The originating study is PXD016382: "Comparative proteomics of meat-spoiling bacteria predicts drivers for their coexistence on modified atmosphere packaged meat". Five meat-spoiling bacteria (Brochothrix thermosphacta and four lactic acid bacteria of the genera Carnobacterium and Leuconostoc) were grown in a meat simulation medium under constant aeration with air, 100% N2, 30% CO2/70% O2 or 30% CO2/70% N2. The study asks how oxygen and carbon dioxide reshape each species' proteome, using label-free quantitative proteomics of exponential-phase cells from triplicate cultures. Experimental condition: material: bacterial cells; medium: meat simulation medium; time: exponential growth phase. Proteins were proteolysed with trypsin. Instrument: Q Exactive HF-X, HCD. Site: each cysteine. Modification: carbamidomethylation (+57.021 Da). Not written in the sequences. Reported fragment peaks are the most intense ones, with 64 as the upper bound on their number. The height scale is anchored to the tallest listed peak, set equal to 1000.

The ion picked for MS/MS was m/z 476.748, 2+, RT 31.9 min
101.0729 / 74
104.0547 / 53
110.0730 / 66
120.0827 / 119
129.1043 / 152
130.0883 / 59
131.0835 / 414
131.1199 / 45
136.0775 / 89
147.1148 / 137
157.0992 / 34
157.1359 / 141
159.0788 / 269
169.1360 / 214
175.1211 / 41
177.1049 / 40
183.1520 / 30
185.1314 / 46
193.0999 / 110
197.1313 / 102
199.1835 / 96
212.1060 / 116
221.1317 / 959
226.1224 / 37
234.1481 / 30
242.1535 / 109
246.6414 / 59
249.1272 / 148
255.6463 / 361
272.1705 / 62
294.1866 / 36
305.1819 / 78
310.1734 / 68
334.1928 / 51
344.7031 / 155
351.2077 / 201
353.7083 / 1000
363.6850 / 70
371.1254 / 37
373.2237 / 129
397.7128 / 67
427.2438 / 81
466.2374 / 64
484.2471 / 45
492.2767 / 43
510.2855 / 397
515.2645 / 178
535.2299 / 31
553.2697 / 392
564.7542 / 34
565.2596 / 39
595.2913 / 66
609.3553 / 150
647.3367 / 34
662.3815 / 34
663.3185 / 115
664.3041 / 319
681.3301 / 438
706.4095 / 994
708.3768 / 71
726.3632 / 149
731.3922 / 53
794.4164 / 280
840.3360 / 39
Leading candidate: SAIQSDGFK
Confidence in the match: secure, 99%
Lower-ranked matches: none found
Mods: none; Monoisotopic mass: 951.4662 Da; Matched intensity: 31%; Bond coverage: 7 of 8; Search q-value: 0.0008; Protein: Cold-shock protein (cspC, A0A1D2KNC0); Protein positions: 31-39; Taxon: Brochothrix thermosphacta; Measured neutral mass: 951.481 Da
Assigned peaks:
681.3301,y6+
131.0835,a2+
553.2697,y5+
664.3041,y6-NH3+
794.4164,y7+
159.0788,b2+
351.2077,y3+
129.1043,y1-H2O+
147.1148,y1+
120.0827,F immonium
663.3185,y6-H2O+
101.0729,Q immonium
397.7128,y7++
466.2374,y4+
130.0883,y1-NH3+
294.1866,y2+